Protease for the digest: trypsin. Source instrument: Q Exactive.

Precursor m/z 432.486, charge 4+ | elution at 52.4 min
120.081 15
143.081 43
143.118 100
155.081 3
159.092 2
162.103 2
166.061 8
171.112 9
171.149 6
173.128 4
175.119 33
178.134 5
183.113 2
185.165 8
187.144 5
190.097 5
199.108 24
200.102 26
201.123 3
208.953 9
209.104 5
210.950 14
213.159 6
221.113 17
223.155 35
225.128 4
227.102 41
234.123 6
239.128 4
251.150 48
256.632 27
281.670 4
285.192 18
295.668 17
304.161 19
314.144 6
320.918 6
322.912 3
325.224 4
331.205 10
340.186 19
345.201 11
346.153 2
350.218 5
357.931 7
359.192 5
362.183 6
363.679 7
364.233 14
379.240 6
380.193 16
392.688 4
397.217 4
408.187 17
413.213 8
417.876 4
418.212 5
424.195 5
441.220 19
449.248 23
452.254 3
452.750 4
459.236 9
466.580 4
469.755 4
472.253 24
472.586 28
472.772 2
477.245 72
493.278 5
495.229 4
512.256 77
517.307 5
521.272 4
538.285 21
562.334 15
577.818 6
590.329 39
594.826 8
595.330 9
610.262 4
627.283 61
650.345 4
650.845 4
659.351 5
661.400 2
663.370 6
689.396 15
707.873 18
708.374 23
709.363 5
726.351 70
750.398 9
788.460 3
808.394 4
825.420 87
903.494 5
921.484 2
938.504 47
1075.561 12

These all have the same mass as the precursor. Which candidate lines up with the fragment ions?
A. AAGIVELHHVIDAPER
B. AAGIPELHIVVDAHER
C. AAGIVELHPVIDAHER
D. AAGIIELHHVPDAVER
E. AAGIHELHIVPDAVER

Candidate B.

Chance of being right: 99%
Peaks accounted for: 175.119 = y1+ +R, 304.161 = y2+ +E, 441.220 = y3+ +H, 221.113 = y3++, 512.256 = y4+ +A, 256.632 = y4++, 627.283 = y5+ +D, 314.144 = y5++, 726.351 = y6+ +V, 363.679 = y6++, 825.420 = y7+ +V, 413.213 = y7++, 938.504 = y8+ +I, 469.755 = y8++, 1075.561 = y9+ +H, 538.285 = y9++, 359.192 = y9+++, 594.826 = y10++ +L, 659.351 = y11++ +E, 707.873 = y12++ +P, 472.253 = y12+++, 143.081 = b2+ +AA, 200.102 = b3+ +G, 424.195 = y3-NH3+, 495.229 = y4-NH3+, 610.262 = y5-NH3+, 808.394 = y7-NH3+, 921.484 = y8-NH3+, 650.345 = y11-H2O++, 521.272 = b6-H2O+, 143.118 = int GI-CO, 171.112 = int GI, 185.165 = int IV-CO, 199.108 = int PE-CO, 209.104 = int AH, 213.159 = int IV, 223.155 = int LH-CO, 227.102 = int PE, 251.150 = int LH, 340.186 = int IPE, 350.218 = int HIV, 362.183 = int ELH-H2O, 364.233 = int LHI, 380.193 = int ELH, 477.245 = int PELH, 493.278 = int ELHI, 590.329 = int PELHI, 689.396 = int PELHIV, 472.586 = y12+++ 13C, 595.330 = y10++ 13C, 650.845 = y11-H2O++ 13C, 708.374 = y12++ 13C